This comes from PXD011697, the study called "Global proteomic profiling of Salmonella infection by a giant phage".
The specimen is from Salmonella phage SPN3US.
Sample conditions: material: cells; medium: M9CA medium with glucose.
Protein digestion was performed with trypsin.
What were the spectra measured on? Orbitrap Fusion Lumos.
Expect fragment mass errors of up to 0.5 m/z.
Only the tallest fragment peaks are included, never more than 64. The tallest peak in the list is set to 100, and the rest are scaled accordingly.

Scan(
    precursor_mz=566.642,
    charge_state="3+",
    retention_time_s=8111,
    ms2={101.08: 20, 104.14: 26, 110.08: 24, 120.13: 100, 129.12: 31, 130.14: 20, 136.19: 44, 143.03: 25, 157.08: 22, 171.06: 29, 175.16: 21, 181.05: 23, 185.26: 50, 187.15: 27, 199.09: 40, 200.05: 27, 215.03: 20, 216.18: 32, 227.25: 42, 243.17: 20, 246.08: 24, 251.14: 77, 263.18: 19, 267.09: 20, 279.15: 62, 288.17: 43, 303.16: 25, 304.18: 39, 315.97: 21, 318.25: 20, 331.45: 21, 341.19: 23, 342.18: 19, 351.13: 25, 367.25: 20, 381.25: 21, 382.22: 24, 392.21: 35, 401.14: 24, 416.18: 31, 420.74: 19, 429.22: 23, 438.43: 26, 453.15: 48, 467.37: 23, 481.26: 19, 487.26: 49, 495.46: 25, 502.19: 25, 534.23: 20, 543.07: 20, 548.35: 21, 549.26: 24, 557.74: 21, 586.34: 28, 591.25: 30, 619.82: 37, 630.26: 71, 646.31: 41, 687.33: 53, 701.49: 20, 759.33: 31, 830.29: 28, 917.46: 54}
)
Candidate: DYILANSSFTVALGVK
Confidence in the match: 0.99
Elemental formula: C78H124N18O24 | Intensity explained: 30% | Bonds covered: 8 of 15 | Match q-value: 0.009 | From protein: Putative virion structural protein 21 (SPN3US_0203, G5DEU6) | Residues: 255-270 | Taxon: Salmonella phage | Observed mass: 1696.904 Da | Residues whose order the peaks leave open: D1-Y2, L4-F9, V15-K16
Peak identities: 120.13 -> imm(F), 129.12 -> y1-H2O, 136.19 -> imm(Y), 246.08 -> y2, 251.14 -> a2, 279.15 -> b2, 303.16 -> y3, 392.21 -> b3, 416.18 -> y4, 487.26 -> y5, 586.34 -> y6, 687.33 -> y7, 759.33 -> b7-H2O